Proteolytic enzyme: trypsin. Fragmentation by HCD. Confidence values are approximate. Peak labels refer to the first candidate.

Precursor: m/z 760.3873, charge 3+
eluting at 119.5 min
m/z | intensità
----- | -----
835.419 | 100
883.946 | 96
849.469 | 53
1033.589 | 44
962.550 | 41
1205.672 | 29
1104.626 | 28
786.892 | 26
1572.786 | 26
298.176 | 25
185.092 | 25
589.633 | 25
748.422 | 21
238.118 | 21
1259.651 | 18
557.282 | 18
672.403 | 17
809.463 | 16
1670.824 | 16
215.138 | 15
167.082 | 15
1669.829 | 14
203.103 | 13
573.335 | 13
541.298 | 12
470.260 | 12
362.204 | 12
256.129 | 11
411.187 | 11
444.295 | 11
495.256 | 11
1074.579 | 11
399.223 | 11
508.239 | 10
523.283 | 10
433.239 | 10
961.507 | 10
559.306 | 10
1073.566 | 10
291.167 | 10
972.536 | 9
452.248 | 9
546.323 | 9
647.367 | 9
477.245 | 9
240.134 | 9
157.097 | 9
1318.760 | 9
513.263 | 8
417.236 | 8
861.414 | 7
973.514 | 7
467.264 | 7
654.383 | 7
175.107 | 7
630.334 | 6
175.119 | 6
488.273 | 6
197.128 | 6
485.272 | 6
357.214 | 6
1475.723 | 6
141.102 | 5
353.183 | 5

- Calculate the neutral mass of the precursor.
  Result 2278.140 Da; calc: (m/z − 1.00728) × 3.

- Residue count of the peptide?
  Peptide length = 21 residues.

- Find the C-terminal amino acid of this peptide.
  Arginine, written R.

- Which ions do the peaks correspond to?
  835.419 y14^2, 883.946 y15^2, 786.892 y13^2, 1572.786 y13, 298.176 internal-SLP, 238.118 internal-PSA-18, 1259.651 y10, 672.403 y6, 809.463 y7, 1670.824 y14+i, 1669.829 y14, 573.335 y5, 256.129 internal-PSA, 411.187 internal-PPTD, 444.295 y4, 495.256 b6-18, 399.223 internal-EGVL, 508.239 internal-PPPTD, 1073.566 y9, 972.536 y8, 240.134 b3-18, 513.263 b6, 630.334 y10^2, 175.119 y1, 485.272 a6, 1475.723 y12, 353.183 internal-PSAP

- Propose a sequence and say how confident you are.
  GSLPSAPPPTDWTYHVEGVLR [confident]

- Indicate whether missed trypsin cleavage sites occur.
  None were missed.

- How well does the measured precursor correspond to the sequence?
  With a calculated m/z of 760.3867, the error comes to +0.8 ppm.

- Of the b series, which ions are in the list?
  b6.

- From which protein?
  MBL fold metallo-hydrolase (B9G79_02745, A0A1Z3N504, Bdellovibrio bacteriovorus), residues 12 to 32.